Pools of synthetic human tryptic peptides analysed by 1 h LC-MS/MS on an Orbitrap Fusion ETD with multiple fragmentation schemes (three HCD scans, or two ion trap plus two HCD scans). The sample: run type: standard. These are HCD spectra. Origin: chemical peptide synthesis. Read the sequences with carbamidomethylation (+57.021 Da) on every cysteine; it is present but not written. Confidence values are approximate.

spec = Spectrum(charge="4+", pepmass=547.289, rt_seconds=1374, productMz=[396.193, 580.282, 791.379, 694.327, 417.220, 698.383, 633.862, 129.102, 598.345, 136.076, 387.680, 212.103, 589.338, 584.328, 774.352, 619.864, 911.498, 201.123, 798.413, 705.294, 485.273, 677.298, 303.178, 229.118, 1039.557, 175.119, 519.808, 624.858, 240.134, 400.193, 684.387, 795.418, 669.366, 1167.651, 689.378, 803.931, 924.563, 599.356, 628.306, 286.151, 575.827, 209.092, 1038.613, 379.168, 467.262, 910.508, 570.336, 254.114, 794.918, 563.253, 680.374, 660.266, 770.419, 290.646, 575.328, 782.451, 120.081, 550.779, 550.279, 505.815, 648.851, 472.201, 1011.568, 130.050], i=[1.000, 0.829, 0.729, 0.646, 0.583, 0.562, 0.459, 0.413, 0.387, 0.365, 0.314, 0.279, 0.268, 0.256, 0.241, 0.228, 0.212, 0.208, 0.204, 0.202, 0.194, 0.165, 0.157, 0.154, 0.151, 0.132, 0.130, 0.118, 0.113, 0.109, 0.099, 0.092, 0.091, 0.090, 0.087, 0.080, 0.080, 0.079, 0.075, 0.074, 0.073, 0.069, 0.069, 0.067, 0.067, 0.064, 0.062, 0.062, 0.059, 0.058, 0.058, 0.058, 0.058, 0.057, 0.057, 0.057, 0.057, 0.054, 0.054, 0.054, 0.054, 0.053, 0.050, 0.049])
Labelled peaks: 175.119 (y1 +R); 303.178 (y2 +Q); 417.220 (y3 +N); 580.282 (y4 +Y); 290.646 (y4++); 694.327 (y5 +N); 791.379 (y6 +P); 396.193 (y6++); 229.118 (b2 +VE); 485.273 (b4 +KQ); 924.563 (b8); 633.862 (b12++); 698.383 (b13++ +E); 803.931 (b15++ +PN); 286.151 (y2-NH3); 400.193 (y3-NH3); 563.253 (y4-NH3); 677.298 (y5-NH3); 774.352 (y6-NH3); 387.680 (y6-NH3++); 467.262 (b4-H2O); 589.338 (b11-H2O++); 624.858 (b12-H2O++); 689.378 (b13-H2O++); 794.918 (b15-H2O++); 795.418 (b15-NH3++); 201.123 (a2); 212.103 (internal-PN); 472.201 (internal-PSSAE); 136.076 (imm. Y)
Peptide candidates:
1) VEKQLGLRPSSAEPNYNQR (firm)
Modified residues: none | Molecular formula: C93H152N30O31 | Calculated monoisotopic mass: 2185.1240 Da | Intensity explained: 68% | Neutral mass: 2185.127 Da | Stretches of unproven order: V1-E2, K3-Q4, L5-R8, P9-A12